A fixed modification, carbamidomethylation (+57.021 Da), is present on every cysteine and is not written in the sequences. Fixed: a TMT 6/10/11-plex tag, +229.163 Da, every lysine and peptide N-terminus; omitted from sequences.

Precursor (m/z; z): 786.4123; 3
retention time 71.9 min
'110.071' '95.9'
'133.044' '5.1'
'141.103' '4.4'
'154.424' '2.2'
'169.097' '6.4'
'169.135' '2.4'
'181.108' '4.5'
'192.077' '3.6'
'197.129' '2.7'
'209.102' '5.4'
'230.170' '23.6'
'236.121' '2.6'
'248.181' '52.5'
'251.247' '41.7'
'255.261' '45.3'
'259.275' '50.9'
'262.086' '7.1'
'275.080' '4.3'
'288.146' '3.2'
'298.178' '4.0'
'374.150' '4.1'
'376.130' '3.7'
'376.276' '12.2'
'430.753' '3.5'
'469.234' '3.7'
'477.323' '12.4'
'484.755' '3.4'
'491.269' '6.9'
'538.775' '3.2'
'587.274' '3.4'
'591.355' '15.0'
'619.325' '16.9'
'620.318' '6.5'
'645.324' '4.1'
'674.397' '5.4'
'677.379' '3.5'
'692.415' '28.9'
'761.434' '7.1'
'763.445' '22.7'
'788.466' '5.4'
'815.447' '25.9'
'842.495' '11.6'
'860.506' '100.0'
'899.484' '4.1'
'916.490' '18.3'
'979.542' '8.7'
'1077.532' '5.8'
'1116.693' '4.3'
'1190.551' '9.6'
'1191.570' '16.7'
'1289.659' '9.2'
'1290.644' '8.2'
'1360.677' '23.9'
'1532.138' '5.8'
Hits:
1. SSSQPVTCNVAHPATNTK, probability 99%
Chemical formula: C93[13C]8H167N27[15N]2O33S | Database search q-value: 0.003 | Cleavage: one end was not made by the enzyme
Peak assignments:
110.071 → imm H
133.044 → imm C(cam)
141.103 → internal PA-CO
169.097 → internal PA
169.135 → internal PV-CO
181.108 → internal AH-CO
197.129 → internal PV
209.102 → internal AH
230.170 → cleaved tag
262.086 → internal TC
275.080 → internal CN
298.178 → internal PVT
374.150 → internal CNV
376.130 → internal TCN
376.276 → y1
430.753 → y6 2+
477.323 → y2
491.269 → b3
591.355 → y3
619.325 → b4
674.397 → y4-H2O
692.415 → y4
763.445 → y5
815.447 → b6
842.495 → y6-H2O
860.506 → y6
899.484 → b7-NH3
916.490 → b7
979.542 → y7-H2O
1190.551 → b9
1289.659 → b10
1360.677 → b11

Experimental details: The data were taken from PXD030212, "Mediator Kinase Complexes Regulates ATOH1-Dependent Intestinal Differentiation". Material from Mus musculus was analysed. Sample details: material: small intestinal organoids. The digesting enzyme was trypsin. The spectra were recorded on Orbitrap Exploris 480.